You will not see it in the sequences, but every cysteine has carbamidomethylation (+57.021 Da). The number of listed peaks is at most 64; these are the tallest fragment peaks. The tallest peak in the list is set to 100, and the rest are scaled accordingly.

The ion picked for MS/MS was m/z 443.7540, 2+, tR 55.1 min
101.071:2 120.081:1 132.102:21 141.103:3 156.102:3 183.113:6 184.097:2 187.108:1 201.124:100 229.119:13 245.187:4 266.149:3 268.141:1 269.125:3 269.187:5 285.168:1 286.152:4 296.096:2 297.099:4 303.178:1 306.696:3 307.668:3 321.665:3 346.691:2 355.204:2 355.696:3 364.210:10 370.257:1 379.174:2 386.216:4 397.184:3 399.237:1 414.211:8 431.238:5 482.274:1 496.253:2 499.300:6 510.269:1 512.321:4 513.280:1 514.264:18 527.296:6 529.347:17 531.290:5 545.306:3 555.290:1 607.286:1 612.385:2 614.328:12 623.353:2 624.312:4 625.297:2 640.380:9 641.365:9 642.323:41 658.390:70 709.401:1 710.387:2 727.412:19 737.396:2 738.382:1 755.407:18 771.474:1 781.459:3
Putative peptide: EVERQLL - 40%; alternatively DLERQLL - 40%
Different peptides fit this precursor.
Neutral mass: 885.493 Da
Peak assignments (best match): immonium Q = 101.071; y1+ = 132.102; a2+ = 201.124; b2+ = 229.119; y2+ = 245.187; internal-ER-H2O = 268.141; internal-RQ = 285.168; internal-ER = 286.152; b5++ = 321.665; internal-ERQ = 414.211; b4-H2O+ = 496.253; y4-NH3+ = 512.321; internal-VERQ = 513.280; b4+ = 514.264; internal-ERQL = 527.296; y4+ = 529.347; a5+ = 614.328; b5-H2O+ = 624.312; b5-NH3+ = 625.297; y5-H2O+ = 640.380; y5-NH3+ = 641.365; b5+ = 642.323; y5+ = 658.390; a6+ = 727.412; b6-H2O+ = 737.396; b6-NH3+ = 738.382; b6+ = 755.407

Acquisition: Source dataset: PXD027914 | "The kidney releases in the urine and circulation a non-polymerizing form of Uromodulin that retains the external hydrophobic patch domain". Origin (species): Homo sapiens. Sample conditions: method: Orbitrap Fusion Lumos, chymotrypsin digest, EThcD. For digestion, chymotrypsin was used. Fragment ions were generated by HCD.